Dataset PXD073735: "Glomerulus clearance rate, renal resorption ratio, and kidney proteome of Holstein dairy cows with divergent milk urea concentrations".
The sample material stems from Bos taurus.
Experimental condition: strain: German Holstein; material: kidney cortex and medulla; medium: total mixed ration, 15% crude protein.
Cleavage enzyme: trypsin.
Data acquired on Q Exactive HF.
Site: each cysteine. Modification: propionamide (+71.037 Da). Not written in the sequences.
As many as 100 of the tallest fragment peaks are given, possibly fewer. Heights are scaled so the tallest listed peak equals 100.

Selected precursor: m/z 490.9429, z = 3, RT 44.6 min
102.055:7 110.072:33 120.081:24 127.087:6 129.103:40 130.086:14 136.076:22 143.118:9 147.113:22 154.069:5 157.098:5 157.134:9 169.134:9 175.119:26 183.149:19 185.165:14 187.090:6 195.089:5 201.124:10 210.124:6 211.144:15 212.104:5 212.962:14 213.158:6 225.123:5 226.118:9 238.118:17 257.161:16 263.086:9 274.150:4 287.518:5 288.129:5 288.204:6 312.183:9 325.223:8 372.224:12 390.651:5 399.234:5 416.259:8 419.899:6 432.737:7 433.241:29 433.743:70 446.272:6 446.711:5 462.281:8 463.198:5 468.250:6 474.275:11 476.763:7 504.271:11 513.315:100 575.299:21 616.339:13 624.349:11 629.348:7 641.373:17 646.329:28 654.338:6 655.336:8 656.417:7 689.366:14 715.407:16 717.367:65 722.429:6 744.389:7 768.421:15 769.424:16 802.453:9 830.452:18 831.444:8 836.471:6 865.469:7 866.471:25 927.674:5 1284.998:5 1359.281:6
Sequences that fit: {"RW(kyn)EVAALQPQLR": "85%"}
Modifications: oxidation to kynurenine on W2; Chemical formula: C65H107N21O18; Mass error: -2.3 ppm
Fragment assignments:
ion	m/z
E immonium	102.06
y1+	175.12
y4++	257.16
y2+	288.20
y3-NH3+	399.23
y3+	416.26
y4+	513.32
b4+	575.30
y5-NH3+	624.35
y5+	641.37
b5+	646.33
b6+	717.37
a7+	802.45
b7+	830.45